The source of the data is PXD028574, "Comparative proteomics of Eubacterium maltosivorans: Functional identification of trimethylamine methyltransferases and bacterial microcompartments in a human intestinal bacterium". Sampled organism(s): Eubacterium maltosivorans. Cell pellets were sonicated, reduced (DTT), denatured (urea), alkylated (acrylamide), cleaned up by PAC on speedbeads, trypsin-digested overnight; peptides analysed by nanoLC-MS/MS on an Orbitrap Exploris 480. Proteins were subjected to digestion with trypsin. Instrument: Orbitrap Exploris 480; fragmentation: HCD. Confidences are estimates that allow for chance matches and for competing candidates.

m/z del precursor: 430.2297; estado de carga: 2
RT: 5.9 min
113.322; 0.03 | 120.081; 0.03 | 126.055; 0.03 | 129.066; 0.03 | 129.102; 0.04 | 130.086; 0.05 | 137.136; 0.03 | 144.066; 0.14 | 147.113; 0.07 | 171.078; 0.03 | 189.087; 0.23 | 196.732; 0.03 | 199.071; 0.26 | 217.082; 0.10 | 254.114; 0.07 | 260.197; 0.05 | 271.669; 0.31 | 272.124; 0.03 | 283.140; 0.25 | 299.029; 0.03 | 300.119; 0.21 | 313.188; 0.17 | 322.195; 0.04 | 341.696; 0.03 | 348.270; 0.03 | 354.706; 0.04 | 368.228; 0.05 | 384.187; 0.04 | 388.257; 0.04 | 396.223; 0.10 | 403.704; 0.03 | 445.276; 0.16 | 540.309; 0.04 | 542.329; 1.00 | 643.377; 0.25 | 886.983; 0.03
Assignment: DTTPGQIK
Confidence: very high
Modified residues: none; Molecular formula: C36H62N10O14; Precursor error: +0.2 ppm; Matched intensity: 83%; Backbone bonds with an ion: 6 of 7; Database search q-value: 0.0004; Protein match: Pyruvate:ferredoxin oxidoreductase (nifJ, A0A4P9C5U9); Location: 368-375; Species: Eubacterium maltosivorans; Precursor neutral mass: 858.445 Da; Residues whose order the peaks leave open: D1-T2
Identified fragments:
113.322; 0.03 ? | 120.081; 0.03 ? | 126.055; 0.03 ? | 129.066; 0.03 ? | 129.102; 0.04 y1-H2O | 130.086; 0.05 y1-NH3 | 137.136; 0.03 ? | 144.066; 0.14 ? | 147.113; 0.07 y1 | 171.078; 0.03 ? | 189.087; 0.23 a2 | 196.732; 0.03 ? | 199.071; 0.26 b2-H2O | 217.082; 0.10 b2 | 254.114; 0.07 ? | 260.197; 0.05 y2 | 271.669; 0.31 y5 2+ | 272.124; 0.03 ? | 283.140; 0.25 int. PGQ | 299.029; 0.03 ? | 300.119; 0.21 b3-H2O | 313.188; 0.17 y6-H2O 2+ | 322.195; 0.04 y6 2+ | 341.696; 0.03 ? | 348.270; 0.03 ? | 354.706; 0.04 ? | 368.228; 0.05 ? | 384.187; 0.04 int. TPGQ | 388.257; 0.04 y3 | 396.223; 0.10 int. PGQI | 403.704; 0.03 ? | 445.276; 0.16 y4 | 540.309; 0.04 ? | 542.329; 1.00 y5 | 643.377; 0.25 y6 | 886.983; 0.03 ?